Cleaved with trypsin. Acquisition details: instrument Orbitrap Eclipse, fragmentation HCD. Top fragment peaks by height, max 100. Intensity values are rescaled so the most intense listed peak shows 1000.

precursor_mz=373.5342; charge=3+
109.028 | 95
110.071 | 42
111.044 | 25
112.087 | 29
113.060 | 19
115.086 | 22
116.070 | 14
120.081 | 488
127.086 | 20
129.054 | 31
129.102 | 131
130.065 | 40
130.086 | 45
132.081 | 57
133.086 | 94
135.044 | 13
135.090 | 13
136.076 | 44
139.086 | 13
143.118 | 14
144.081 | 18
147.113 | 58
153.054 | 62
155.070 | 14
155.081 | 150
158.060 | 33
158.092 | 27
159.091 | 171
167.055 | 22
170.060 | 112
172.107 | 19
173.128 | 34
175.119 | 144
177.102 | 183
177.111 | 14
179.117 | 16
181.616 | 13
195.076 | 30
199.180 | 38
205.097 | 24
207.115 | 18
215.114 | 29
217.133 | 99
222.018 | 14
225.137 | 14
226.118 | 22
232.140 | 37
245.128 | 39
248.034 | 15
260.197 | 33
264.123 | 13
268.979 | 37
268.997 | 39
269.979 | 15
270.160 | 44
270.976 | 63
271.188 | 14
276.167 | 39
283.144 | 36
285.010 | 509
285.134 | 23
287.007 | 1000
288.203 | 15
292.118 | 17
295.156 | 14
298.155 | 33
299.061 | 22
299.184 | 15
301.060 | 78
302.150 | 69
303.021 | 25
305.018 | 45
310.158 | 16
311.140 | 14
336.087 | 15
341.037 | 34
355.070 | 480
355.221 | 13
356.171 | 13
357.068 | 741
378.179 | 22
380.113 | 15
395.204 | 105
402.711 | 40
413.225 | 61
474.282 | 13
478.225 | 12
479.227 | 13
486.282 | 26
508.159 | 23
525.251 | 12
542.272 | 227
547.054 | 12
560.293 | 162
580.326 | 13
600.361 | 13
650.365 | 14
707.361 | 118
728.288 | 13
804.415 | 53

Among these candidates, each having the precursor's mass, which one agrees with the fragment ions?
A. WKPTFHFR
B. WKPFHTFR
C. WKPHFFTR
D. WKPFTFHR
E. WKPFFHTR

Choose E, WKPFFHTR. Counting the matched b and y ions gives 5 for A, 6 for B, 6 for C, 6 for D and 9 for E.

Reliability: very strong
Assignments:
* 110.071 = imm(H)
* 112.087 = imm(R-NH3)
* 120.081 = imm(F)
* 158.092 = b2++
* 159.091 = imm(W)
* 175.119 = y1+
* 207.115 = y3++
* 276.167 = y2+
* 298.155 = b2-NH3+
* 395.204 = b3-NH3+
* 402.711 = y6++
* 413.225 = y3+
* 542.272 = b4-NH3+
* 560.293 = y4+
* 707.361 = y5+
* 804.415 = y6+